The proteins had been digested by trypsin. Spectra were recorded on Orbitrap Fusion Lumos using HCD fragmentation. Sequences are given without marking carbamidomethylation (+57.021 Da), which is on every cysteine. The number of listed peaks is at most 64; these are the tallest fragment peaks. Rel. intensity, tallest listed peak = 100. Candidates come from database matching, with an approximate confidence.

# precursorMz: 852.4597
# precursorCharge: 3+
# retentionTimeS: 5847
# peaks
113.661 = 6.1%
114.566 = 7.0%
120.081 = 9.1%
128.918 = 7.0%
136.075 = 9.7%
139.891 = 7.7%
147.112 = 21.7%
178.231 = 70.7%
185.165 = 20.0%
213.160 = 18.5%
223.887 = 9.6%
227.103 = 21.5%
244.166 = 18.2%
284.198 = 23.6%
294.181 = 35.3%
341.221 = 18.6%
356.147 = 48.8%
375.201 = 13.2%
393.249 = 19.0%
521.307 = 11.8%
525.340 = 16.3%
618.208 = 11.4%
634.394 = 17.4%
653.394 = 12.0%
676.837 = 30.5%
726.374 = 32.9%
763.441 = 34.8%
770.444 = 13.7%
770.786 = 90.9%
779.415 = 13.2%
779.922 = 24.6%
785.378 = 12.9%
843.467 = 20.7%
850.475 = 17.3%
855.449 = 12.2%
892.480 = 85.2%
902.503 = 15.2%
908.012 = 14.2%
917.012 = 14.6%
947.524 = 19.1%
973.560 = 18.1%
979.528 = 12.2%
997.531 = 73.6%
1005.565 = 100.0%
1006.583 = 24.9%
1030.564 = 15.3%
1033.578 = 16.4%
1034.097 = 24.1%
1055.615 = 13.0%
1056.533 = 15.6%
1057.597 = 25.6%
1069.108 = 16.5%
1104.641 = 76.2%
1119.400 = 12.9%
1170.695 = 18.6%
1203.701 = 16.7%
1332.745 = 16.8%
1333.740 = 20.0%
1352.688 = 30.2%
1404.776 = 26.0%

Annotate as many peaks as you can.
1005.565 [y8], 892.480 [y7], 1104.641 [y9], 997.531 [b11], 356.147 [int EPE], 294.181 [y2], 763.441 [y6], 1352.688 [b14], 779.922 [y13++], 284.198 [b3], 147.112 [y1], 227.103 [int EP], 185.165 [a2], 1333.740 [y11 13C], 393.249 [y3], 341.221 [int LQV], 213.160 [b2], 634.394 [y5], 850.475 [b10-H2O], 1332.745 [y11], 1203.701 [y10], 525.340 [b5], 375.201 [int QVF], 979.528 [b11-H2O], 653.394 [b7], 521.307 [y4], 120.081 [immonium F]

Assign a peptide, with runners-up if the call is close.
{"VIALQGAGSAEPEEVVLEELQVFK": "99%"}

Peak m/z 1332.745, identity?
The peak at m/z 1332.745 is assigned to y11, which represents the last 11 residues (EVVLEELQVFK), charge 1+.

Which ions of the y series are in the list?
y1, y2, y3, y4, y5, y6, y7, y8, y9, y10, y11 and y13.